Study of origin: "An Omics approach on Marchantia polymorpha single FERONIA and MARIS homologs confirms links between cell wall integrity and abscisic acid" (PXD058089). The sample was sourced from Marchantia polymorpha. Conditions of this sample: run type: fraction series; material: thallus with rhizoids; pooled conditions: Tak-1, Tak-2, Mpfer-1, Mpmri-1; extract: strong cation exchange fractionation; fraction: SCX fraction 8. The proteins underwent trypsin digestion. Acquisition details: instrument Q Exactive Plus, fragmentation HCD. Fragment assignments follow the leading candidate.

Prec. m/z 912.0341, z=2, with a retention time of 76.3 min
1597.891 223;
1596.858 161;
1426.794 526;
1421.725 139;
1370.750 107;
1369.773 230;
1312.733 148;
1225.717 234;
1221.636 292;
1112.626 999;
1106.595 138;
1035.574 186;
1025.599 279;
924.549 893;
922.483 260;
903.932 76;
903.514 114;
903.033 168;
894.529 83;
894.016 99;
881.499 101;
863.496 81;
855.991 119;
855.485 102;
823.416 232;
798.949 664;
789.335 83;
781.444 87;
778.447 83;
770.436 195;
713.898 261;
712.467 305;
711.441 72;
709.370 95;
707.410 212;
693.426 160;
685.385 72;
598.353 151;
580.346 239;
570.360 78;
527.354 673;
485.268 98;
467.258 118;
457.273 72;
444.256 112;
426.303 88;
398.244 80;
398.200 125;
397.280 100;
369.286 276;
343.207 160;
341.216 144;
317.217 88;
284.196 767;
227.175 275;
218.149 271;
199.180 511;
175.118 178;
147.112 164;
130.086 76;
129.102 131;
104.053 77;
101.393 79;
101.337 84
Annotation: y1 at 147.112; y2 at 218.149; y3 at 317.217; y5 at 527.354; y7 at 712.467; y9 at 924.549; y10 at 1025.599; y11 at 1112.626; y12 at 1225.717; y13 at 1312.733; y14 at 1369.773; y14++ at 685.385; y15 at 1426.794; y15++ at 713.898; y16++ at 770.436; y17++ at 798.949; y18++ at 855.485; b2 at 227.175; b3 at 284.196; b4 at 397.280; b7 at 598.353; b8 at 711.441; y1-H2O at 129.102; y1-NH3 at 130.086; b7-H2O at 580.346; b8-H2O at 693.426; b10-H2O at 881.499; a2 at 199.180; a4 at 369.286; a7 at 570.360; precursor-H2O++ at 903.033; precursor-NH3++ at 903.514; int(IGLG) at 341.216; int(PDGK) at 398.200; y18++ M+1 at 855.991
Interpretation: IIGLGGSISTPDGKPLVAK (99%)
Cleavages seen: 15 of 18
Observed mass: 1822.054 Da
Order taken from the database: P11-D12, G13-K14, P15-L16
Likely interfering peptide: AAMESLDALVNAGHTPAR, 2+, precursor 912.46. Ions: y1 at 175.118; y3 at 343.207; y4 at 444.256; y7 at 709.370; y8 at 823.416; y9 at 922.483; y11 at 1106.595; y12 at 1221.636